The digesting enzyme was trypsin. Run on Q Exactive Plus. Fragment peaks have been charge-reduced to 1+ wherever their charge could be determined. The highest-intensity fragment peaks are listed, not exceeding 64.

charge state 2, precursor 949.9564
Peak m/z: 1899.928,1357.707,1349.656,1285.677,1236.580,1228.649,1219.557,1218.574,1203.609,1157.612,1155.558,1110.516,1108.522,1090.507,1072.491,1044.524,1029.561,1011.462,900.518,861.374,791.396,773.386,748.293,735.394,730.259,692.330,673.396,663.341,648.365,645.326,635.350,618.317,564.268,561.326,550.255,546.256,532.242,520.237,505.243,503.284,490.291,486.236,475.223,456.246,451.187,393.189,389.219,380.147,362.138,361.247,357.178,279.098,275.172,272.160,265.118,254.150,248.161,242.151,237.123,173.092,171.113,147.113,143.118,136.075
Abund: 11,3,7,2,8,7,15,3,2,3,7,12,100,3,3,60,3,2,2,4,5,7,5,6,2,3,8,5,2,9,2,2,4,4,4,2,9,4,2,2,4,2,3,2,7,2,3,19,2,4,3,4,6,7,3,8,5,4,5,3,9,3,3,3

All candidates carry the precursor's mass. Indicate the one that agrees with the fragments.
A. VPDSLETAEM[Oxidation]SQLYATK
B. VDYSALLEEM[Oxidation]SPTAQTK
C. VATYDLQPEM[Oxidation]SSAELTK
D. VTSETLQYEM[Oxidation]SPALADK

C

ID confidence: high
Fragment matches: 147.113 = y1+; 248.161 = y2+; 361.247 = y3+; 490.291 = y4+; 561.326 = y5+; 648.365 = y6+; 735.394 = y7+; 1011.462 = y9+; 1108.522 = y10+; 1236.580 = y11+; 1349.656 = y12+; 171.113 = b2+; 272.160 = b3+; 550.255 = b5+; 663.341 = b6+; 791.396 = b7+; 1044.524 = y10-CH4SO+; 1090.507 = y10-H2O+; 546.256 = y10-NH3++; 1218.574 = y11-H2O+; 1219.557 = y11-NH3+; 1285.677 = y12-CH4SO+; 254.150 = b3-H2O+; 532.242 = b5-H2O+; 645.326 = b6-H2O+; 773.386 = b7-H2O+; 143.118 = a2+; 635.350 = a6+; 173.092 = int AT; 237.123 = int TY-CO; 242.151 = int LQ; 265.118 = int TY; 279.098 = int YD; 357.178 = int DLQ; 362.138 = int TYD-H2O; 380.147 = int TYD; 451.187 = int ATYD; 520.237 = int YDLQ; 136.075 = immonium Y